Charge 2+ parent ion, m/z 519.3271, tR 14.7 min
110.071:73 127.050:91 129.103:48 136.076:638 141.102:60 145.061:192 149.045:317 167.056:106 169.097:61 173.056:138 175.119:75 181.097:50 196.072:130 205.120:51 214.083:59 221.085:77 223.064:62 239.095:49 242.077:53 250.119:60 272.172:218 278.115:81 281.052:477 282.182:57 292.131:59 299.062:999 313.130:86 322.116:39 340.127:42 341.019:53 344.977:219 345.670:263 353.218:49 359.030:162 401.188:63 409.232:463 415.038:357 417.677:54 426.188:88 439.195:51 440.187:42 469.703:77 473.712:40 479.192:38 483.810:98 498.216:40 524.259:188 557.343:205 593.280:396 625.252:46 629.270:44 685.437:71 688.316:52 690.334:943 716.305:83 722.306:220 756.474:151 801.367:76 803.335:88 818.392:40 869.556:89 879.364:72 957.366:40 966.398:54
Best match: APIAKPLATR
P(correct): 90%
Alternative assignments: none close
Modified residues: none | Monoisotopic mass: 1036.6393 Da | Precursor mass error: +0.3 ppm | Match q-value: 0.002 | Specificity: one end was not made by the enzyme
Fragment assignments: 141.102 a2, 169.097 b2, 175.119 y1, 282.182 b3, 353.218 b4, 483.810 y9²⁺, 557.343 y5, 685.437 y6, 756.474 y7, 869.556 y8

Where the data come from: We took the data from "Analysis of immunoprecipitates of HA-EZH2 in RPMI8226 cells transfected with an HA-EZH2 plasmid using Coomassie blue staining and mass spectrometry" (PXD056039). Derived from Homo sapiens. Sample details: strain: RPMI8226; material: myeloma cell line immunoprecipitate; genotype: transfected with HA-EZH2 plasmid; treatment: anti-HA immunoprecipitation (bait HA-EZH2); extract: anti-HA immunoprecipitate, SDS-PAGE gel band, trypsin digest. The digesting enzyme was trypsin. Recorded with HCD fragmentation (instrument: LTQ Orbitrap).